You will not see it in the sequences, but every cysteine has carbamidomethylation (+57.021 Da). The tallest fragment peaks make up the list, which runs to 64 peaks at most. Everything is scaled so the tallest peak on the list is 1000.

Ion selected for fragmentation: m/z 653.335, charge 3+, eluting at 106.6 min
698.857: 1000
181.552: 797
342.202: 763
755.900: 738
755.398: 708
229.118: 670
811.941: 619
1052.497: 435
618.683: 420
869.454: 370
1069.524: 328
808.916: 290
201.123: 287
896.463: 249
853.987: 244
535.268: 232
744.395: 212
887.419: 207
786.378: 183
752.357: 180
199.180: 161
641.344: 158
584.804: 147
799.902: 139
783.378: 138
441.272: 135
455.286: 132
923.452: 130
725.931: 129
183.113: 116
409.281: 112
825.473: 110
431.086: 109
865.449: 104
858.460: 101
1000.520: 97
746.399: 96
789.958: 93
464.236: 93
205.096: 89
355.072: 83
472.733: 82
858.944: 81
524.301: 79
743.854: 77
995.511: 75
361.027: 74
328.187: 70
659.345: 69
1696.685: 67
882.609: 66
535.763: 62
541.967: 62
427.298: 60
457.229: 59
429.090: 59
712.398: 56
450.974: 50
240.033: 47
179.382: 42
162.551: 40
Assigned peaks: -
Ranked matches: no peptide assigned
Observed mass: 1956.983 Da

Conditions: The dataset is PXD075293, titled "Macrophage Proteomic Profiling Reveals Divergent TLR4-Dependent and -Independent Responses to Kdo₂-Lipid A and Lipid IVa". The sample is from Mus musculus. The protease used was trypsin. Instrument: LTQ Orbitrap Elite (fragmentation by HCD).